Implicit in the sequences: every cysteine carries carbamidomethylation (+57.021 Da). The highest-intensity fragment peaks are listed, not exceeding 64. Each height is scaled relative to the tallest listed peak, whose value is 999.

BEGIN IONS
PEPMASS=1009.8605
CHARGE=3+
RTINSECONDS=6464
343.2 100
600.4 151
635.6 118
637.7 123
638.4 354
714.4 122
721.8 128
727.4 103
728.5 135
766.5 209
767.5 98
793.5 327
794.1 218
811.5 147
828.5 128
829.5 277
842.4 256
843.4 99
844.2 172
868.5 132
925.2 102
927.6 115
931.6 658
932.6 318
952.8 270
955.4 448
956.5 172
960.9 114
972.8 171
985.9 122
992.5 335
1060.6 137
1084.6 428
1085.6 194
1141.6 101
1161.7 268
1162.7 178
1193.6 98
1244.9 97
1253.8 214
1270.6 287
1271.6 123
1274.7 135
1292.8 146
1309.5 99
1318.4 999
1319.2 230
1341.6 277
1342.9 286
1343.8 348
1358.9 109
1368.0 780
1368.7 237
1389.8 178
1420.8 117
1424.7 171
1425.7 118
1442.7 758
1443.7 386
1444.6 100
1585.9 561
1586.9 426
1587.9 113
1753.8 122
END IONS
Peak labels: y8+ = 931.6, y9+ = 1060.6, y10+ = 1161.7, y11+ = 1274.7, y12+ = 1389.8, y14+ = 1585.9, y14++ = 793.5, y15++ = 844.2, y18++ = 972.8, b3+ = 343.2, b6+ = 600.4, b7+ = 714.4, b8+ = 842.4, b9+ = 955.4, b10+ = 1084.6, b11+ = 1141.6, b12+ = 1270.6, b13+ = 1341.6, b14+ = 1442.7, b14++ = 721.8, b17+ = 1753.8, b24++ = 1253.8, b25++ = 1318.4, b26++ = 1368.0, b14-H2O+ = 1424.7, b17-H2O++ = 868.5, b18-H2O++ = 925.2, b26-H2O++ = 1358.9, b8+ 13C = 843.4, y8+ 13C = 932.6, b9+ 13C = 956.5, b10+ 13C = 1085.6, y10+ 13C = 1162.7, b12+ 13C = 1271.6, b14-H2O+ 13C = 1425.7, b14+ 13C = 1443.7, y14+ 13C = 1586.9
ID: RADGTVNQIEGEATPVN(deam)LTEPAKLEVKF
Estimated confidence: 0.99
Other possibilities: none found
Modified residues: deamidation on N17
Molecular formula: C132H215N35O46
Theoretical neutral mass: 3026.5560 Da
Cleavages seen: 18 of 27
Protein match: Apolipoprotein D (APOD, P05090)
Organism: Homo sapiens
Precursor neutral mass: 3026.560 Da
Order not fixed by the main ion series: R1-D3, G4-V6, P15-V16, P21-L24, K27-F28

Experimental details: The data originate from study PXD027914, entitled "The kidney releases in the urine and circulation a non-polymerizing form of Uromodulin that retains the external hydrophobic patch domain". The sample was prepared from Homo sapiens. Sample conditions: method: Orbitrap Fusion Lumos, chymotrypsin digest, CID. The protease used was chymotrypsin. Fragmentation was carried out by CID. Fragments were measured at unit resolution, so match them within 0.5 m/z.